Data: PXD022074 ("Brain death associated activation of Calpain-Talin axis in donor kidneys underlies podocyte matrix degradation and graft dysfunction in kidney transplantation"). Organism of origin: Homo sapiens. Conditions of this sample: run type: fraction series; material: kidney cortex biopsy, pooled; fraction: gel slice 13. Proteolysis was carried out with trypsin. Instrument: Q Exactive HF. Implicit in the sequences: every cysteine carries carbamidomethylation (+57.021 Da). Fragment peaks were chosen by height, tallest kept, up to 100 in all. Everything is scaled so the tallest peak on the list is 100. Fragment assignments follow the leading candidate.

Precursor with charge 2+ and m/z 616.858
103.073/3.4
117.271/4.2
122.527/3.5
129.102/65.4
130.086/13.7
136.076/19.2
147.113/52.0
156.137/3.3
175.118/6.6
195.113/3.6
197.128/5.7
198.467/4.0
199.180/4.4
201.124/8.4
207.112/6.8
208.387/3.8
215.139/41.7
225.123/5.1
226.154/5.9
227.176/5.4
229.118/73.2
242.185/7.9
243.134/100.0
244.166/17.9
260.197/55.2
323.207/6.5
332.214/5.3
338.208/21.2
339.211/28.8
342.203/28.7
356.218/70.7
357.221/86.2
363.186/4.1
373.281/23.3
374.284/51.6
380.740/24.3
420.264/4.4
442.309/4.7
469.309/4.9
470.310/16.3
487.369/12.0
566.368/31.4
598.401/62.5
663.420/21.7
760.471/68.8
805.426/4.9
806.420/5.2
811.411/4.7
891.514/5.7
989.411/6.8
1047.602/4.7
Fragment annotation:
229.12  b(2)+
760.47  y(7)+
129.10  y(1)-H2O+
147.11  y(1)+
566.37  y(5)+
342.20  b(3)+
380.74  y(7)++
663.42  y(6)+
244.17  y(2)+
130.09  y(1)-NH3+
201.12  a(2)+
323.21  PPK internal
226.15  y(2)-H2O+
891.51  y(8)+
332.21  y(6)++
469.31  y(4)+
420.26  PPPK internal
Putative peptide: VEIMPPPPKPK, 0.99
Modified residues: none
Monoisotopic mass: 1231.6999 Da
Matched intensity: 39%
Backbone bonds with an ion: 8 of 10
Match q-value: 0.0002
Measured neutral mass: 1231.701 Da
Stretches of unproven order: V1-E2, P8-K9